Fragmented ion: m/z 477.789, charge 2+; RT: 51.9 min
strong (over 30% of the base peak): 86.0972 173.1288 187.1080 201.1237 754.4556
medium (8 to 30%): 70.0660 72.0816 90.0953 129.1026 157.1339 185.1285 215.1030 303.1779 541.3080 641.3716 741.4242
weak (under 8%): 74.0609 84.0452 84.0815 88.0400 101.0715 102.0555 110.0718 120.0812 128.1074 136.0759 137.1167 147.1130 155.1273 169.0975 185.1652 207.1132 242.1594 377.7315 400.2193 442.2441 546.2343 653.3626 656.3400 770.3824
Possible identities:
1) TVISQALSK(+8) 0.95
PTMs: a heavy SILAC label on K9 | Monoisotopic mass: 953.5637 Da | Matched intensity: 64% | Bonds covered: 4 of 8 | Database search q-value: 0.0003 | Neutral mass: 953.563 Da | Order not fixed by the main ion series: T1-V2, S4-L7
Fragment ions: a(2) 173.13 | imm. L/I 86.10 | y(7) 754.46 | b(2) 201.12 | imm. V 72.08 | y(6) 641.37 | int(AL-CO) 157.13 | int(AL) 185.13 | imm. Q 101.07 | y(1)-H2O 137.12 | a(1) 74.06 | y(2) 242.16 | y(1) 155.13 | int(ISQA) 400.22 | imm. Q-NH3 84.05 | y(7)++ 377.73

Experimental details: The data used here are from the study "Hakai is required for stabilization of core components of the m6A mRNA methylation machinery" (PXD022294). Organism of origin: Drosophila melanogaster. The protease here was trypsin. Instrument: Q Exactive Plus, HCD.